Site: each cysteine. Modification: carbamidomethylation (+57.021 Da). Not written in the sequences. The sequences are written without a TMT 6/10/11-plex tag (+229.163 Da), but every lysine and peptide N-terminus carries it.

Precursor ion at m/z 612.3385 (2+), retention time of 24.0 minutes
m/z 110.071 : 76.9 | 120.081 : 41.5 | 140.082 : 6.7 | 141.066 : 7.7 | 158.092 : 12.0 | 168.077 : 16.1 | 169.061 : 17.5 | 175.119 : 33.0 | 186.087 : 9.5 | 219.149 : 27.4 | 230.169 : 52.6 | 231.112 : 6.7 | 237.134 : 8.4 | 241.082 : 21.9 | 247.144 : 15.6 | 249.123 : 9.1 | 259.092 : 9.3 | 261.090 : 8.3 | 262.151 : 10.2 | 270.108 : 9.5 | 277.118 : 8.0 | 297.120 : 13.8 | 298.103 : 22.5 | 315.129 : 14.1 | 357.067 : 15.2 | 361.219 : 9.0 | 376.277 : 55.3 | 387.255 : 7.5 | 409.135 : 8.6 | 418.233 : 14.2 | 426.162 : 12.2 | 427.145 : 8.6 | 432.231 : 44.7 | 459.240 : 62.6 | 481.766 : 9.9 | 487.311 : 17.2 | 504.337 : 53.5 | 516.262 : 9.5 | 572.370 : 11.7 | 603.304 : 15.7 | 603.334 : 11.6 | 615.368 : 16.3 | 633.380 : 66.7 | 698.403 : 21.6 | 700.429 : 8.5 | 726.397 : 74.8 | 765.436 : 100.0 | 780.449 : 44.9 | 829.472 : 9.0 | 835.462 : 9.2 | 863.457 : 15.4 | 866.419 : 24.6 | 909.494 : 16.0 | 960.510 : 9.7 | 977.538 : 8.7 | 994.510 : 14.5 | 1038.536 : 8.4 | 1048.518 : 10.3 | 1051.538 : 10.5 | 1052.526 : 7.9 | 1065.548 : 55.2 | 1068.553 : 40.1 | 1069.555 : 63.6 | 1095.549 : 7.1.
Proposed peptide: GGDGPLHVSR - 99%
Theoretical neutral mass: 1222.6621 Da; Mass error: +0.3 ppm; Explained intensity: 38%; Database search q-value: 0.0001; Source protein: Choline dehydrogenase, mitochondrial (Chdh, Q8BJ64); Position in protein: 184-193; Taxon: Mus musculus
Ions assigned: {"y7": 765.436, "imm(H)": 110.071, "b6": 726.397, "b3": 459.240, "cleaved tag": 230.169, "b7^2": 432.231, "y1": 175.119, "a6": 698.403, "b7": 863.457, "y1-NH3": 158.092, "p-H2O^2": 603.334, "y2": 262.151, "b8^2": 481.766, "b4": 516.262, "internal DGP": 270.108, "a7": 835.462, "y3": 361.219}

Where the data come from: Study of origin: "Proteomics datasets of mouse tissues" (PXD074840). The material is from Mus musculus. Recorded for this sample: strain: C57BL/6N; sex: male and female mixed in TMT set. The peptides result from digestion with trypsin. Peptides were fragmented with HCD and the spectra were recorded on Orbitrap Exploris 240.